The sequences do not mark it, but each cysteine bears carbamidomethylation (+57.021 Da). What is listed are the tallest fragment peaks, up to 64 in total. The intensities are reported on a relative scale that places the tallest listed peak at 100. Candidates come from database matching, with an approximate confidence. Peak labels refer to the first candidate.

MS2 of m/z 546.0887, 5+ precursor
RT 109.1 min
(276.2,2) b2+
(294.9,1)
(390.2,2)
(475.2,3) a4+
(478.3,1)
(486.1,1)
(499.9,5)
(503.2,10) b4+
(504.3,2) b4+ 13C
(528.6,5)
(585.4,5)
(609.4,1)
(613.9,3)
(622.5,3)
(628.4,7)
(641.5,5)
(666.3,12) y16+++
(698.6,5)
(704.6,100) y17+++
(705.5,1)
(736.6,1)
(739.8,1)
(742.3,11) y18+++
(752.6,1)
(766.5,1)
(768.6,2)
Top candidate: FQNIIDIEHQLK(+8)EHQGDLEYLK(+8) - good
Elemental formula: C110[13C]12H188N28[15N]4O38; Calculated mass: 2725.4046 Da; Mass error: +0.9 ppm; Explained intensity: 73%; Cleavages seen: 4 of 21; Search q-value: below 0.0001; Protein: Carbamoyl phosphate synthase large chain (carB, A6QGA4); Protein's organism: Staphylococcus aureus; Observed mass: 2725.407 Da

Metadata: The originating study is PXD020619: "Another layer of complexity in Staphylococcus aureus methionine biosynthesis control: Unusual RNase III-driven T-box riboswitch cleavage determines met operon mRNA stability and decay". Source species: Staphylococcus aureus subsp. aureus str. Newman. Enzyme: trypsin. Tandem mass spectra were obtained by CID. The fragment scans are low resolution (about ±0.5 m/z).